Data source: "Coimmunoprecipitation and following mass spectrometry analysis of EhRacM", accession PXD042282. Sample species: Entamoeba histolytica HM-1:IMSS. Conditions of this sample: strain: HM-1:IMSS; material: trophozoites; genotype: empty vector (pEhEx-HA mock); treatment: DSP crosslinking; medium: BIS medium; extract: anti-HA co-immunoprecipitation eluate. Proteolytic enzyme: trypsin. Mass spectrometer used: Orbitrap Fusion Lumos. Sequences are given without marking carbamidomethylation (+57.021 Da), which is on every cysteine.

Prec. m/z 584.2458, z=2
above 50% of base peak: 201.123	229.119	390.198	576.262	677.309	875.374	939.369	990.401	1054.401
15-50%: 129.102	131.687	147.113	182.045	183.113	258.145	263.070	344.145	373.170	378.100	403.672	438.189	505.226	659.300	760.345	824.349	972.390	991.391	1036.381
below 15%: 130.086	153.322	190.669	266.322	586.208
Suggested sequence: LDDM[Oxidation]TADNEK (very high)
Mods: oxidation on M4
Share of listed intensity explained: 83%
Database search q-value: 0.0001
Source protein: Myosin heavy chain (EHI_110180, C4LU72)
Residues: 1288-1297
Taxon: Entamoeba histolytica
Precursor neutral mass: 1166.477 Da
Residues the ladder does not order: N8-E9
What each peak is: 129.102 is y_1-H2O, 130.086 is y_1-NH3, 147.113 is y_1, 201.123 is a_2, 229.119 is b_2, 258.145 is y_2-H2O, 263.070 is int DM[Oxidation], 344.145 is b_3, 373.170 is y_3-NH3, 378.100 is int DDM[Oxidation], 390.198 is y_3, 403.672 is y_7-H2O 2+, 505.226 is y_4, 576.262 is y_5, 659.300 is y_6-H2O, 677.309 is y_6, 760.345 is y_7-CH4SO, 824.349 is y_7, 875.374 is y_8-CH4SO, 939.369 is y_8, 990.401 is y_9-CH4SO, 1036.381 is y_9-H2O, 1054.401 is y_9